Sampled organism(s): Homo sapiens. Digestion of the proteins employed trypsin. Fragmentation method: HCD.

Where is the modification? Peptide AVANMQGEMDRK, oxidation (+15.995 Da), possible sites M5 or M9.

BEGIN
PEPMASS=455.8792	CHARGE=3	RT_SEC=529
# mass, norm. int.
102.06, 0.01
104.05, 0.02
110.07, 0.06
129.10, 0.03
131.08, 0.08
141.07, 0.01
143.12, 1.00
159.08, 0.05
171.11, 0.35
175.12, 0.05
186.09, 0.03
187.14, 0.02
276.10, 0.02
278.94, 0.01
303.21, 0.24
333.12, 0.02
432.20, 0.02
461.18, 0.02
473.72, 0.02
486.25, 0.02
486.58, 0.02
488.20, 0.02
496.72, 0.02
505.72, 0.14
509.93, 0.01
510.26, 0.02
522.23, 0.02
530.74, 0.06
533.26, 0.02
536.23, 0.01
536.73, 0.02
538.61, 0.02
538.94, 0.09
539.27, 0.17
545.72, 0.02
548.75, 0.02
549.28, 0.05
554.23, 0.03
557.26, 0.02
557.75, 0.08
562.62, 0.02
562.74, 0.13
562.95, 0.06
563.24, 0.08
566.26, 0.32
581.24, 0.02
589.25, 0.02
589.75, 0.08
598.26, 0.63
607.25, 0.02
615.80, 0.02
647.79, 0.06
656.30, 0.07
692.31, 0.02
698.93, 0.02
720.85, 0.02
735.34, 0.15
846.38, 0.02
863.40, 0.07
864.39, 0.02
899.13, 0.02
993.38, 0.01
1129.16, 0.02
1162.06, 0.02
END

The fragment evidence, y4 at 549.28, y6 at 735.34 and y7 at 863.40, agrees with M5 but not with M9. It sits on M5: AVANM(ox)QGEMDRK.

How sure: 99%
Annotation:
102.06	immonium E
104.05	immonium M
129.10	y1-H2O
143.12	a2
171.11	b2
186.09	internal AN
276.10	internal M(ox)Q
303.21	y2
333.12	internal ANM(ox)
432.20	y7++
461.18	internal ANM(ox)Q
473.72	y8-CH4SO++
496.72	y8-H2O++
505.72	y8++
530.74	y9-CH4SO++
549.28	y4
554.23	y9-NH3++
562.74	y9++
566.26	y10-CH4SO++
589.75	y10-NH3++
598.26	y10++
615.80	y11-CH4SO++
647.79	y11++
735.34	y6
846.38	y7-NH3
863.40	y7